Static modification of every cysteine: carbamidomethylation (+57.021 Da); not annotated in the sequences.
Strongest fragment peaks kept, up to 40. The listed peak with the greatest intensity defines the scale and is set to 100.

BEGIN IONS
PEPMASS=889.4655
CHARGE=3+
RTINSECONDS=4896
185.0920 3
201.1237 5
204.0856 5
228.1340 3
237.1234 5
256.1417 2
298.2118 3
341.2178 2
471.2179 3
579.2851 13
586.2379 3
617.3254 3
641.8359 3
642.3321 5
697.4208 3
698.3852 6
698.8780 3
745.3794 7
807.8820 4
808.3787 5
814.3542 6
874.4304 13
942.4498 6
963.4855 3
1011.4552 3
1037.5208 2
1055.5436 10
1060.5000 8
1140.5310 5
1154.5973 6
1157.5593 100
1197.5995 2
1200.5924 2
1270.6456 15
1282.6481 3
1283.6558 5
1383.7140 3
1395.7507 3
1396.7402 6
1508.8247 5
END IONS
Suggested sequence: SPSQADIN[Deamidated]KIVQILPWEQNEQVK with an M+1 precursor
Reliability: 90%
Modifications: deamidation on N8
Formula: C118H189N31O39
Calculated mass: 2664.3759 Da
Matched intensity: 83%
Residues whose order the peaks leave open: S1-P2, S3-A5, I7-N8, N19-K23
What each peak is: b2 (185.0920); VQ internal (228.1340); IVQ internal (341.2178); b5 (471.2179); y9^2 (579.2851); b6 (586.2379); y5 (617.3254); b12^2 (641.8359); b12^2+i (642.3321); b13^2 (698.3852); y6 (745.3794); b8 (814.3542); y7 (874.4304); b9 (942.4498); b10-H2O (1037.5208); b10 (1055.5436); y8 (1060.5000); y9-NH3 (1140.5310); b11 (1154.5973); y9 (1157.5593); y10 (1270.6456); b12 (1282.6481); b12+i (1283.6558); y11 (1383.7140); b13 (1395.7507); b14 (1508.8247)

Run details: Taxonomy: Homo sapiens. Sample details: material: depleted plasma; treatment: adalimumab; clinical group: axial spondyloarthritis, responder. Protease used: trypsin. The instrument in this experiment was Q Exactive HF.